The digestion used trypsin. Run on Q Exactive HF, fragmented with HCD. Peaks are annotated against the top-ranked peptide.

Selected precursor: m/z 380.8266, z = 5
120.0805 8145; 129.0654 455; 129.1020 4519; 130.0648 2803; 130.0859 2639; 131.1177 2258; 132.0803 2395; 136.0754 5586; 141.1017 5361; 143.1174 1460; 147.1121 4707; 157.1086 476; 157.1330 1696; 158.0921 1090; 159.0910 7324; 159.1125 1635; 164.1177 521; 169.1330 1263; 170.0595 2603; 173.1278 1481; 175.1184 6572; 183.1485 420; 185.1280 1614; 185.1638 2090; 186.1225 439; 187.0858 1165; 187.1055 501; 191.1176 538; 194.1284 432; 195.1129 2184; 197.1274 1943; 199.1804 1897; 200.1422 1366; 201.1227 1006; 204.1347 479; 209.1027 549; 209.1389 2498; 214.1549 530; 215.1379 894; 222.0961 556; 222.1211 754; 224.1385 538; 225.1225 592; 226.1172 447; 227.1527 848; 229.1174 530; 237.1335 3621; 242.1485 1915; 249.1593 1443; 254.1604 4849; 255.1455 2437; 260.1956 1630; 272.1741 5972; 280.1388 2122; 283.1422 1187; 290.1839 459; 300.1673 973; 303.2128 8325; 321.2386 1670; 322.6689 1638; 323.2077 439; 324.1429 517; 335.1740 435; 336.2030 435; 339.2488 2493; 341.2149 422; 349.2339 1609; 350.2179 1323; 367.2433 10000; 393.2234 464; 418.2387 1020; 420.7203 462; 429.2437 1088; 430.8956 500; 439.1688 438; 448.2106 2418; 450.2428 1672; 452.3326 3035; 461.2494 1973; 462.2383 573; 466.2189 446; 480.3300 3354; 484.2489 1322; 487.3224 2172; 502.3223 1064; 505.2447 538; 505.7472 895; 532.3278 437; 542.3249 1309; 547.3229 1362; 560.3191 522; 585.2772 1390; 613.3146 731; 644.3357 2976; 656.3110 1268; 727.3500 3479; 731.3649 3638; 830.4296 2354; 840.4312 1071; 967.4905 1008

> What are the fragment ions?
y1-H2O at 157.1086 | y1-NH3 at 158.0921 | y1 at 175.1184 | b2-NH3 at 237.1335 | b2 at 254.1604 | y2 at 303.2128 | y5^2 at 322.6689 | int VHV at 336.2030 | a3 at 339.2488 | int QLV at 341.2149 | b3-H2O at 349.2339 | b3-NH3 at 350.2179 | b3 at 367.2433 | y3 at 418.2387 | a4 at 452.3326 | b4 at 480.3300 | y8^2 at 484.2489 | y5 at 644.3357 | y6 at 731.3649 | y7 at 830.4296 | y8 at 967.4905

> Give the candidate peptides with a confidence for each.
RPLILQLVHVSPEDKR (prob. 99%)
Another precursor seems to contribute: IWLAAHWDK, charge 3, m/z 380.54; its peaks: y1 at 147.1121 | b2 at 300.1673 | y4 at 585.2772 | y5 at 656.3110 | y6 at 727.3500 | y7 at 840.4312